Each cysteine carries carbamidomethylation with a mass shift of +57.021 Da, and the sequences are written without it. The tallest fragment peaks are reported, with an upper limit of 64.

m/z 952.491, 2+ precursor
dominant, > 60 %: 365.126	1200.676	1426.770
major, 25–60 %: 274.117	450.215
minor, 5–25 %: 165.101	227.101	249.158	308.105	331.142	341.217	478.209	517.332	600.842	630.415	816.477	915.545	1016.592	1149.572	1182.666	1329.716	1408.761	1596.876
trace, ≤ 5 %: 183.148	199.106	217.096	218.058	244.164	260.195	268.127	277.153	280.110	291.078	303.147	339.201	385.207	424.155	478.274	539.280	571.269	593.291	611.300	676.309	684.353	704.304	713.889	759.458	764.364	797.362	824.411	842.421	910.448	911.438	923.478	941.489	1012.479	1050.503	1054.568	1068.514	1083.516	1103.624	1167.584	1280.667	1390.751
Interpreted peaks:
  260.195 y2 +LK
  517.332 y5 +GTV
  630.415 y6 +L
  759.458 y7 +E
  816.477 y8 +G
  915.545 y9 +V
  1016.592 y10 +T
  1103.624 y11 +S
  1200.676 y12 +P
  600.842 y12²⁺
  1329.716 y13 +Q[Deamidated]
  1426.770 y14 +P
  713.889 y14²⁺
  1596.876 y16 +GL
  308.105 b2 +FC
  365.126 b3 +G
  478.209 b4 +L
  704.304 b6 +PQ[Deamidated]
  1182.666 y12-H2O
  1408.761 y14-H2O
  280.110 a2
  450.215 a4
  676.309 a6
  199.106 internal PQ[Deamidated]-CO
  218.058 internal CG
  227.101 internal PQ[Deamidated]
  331.142 internal CGL
  385.207 internal PSTV
  571.269 internal PSTVGE
  611.300 internal PQ[Deamidated]PSTV
Suggested sequence: FCGLPQ[Deamidated]PSTVGELGTVLK (99%)
Monoisotopic mass: 1902.9761 Da; Matched intensity: 73%; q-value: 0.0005; Source protein: Myeloperoxidase (Mpo, P11247); Residues: 579-596; Species: Mus musculus; Residues whose order the peaks leave open: F1-C2, G14-V16, L17-K18

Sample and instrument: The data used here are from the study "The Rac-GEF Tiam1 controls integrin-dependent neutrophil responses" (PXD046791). Sample source (organism): Mus musculus. GST-Rac1-G15A pull-down on glutathione beads from fMLP-treated neutrophils; short SDS-PAGE, in-gel trypsin digestion, high-pH reversed-phase fractionation into four fractions (Oasis HLB tips); nanoLC-MS/MS on Orbitrap with FAIMS-Pro. Sample conditions: material: neutrophils; treatment: fMLP; bait GST-Rac1-G15A; extract: GST-Rac1-G15A pull-down, high-pH reversed-phase fractions. The protease here was trypsin. Fragmentation was carried out by HCD, with Orbitrap Fusion Lumos as the instrument.